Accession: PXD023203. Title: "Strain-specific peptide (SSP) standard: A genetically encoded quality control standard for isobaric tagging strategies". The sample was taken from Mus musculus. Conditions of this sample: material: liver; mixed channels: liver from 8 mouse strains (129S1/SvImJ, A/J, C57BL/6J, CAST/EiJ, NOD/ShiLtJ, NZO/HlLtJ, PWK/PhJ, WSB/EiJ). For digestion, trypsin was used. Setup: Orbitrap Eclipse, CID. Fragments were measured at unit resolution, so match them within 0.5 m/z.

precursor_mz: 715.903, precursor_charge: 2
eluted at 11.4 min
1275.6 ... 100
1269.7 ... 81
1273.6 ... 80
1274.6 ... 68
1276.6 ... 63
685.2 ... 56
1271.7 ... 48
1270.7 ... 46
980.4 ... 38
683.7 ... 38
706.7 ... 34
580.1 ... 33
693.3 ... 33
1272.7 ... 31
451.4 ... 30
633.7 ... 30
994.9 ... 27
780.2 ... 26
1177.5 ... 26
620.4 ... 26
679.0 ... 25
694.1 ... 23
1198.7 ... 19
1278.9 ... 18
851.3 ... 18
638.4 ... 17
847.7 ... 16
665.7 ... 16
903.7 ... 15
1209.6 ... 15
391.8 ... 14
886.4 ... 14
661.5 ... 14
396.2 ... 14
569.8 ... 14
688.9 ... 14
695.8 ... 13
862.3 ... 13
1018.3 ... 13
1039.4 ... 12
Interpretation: (+304.21)-SASTAEEK(+304.21) (90%)
Elemental formula: C48[13C]14H105N11[15N]4O22
Matched intensity: 16%
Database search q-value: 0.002
Organism: Mus musculus
Neutral mass: 1429.791 Da
Explained peaks: y1 = 451.4 | y2 = 580.1 | p-H2O++ = 706.7 | y4 = 780.2 | b6 = 851.3 | b7 = 980.4 | y7 = 1039.4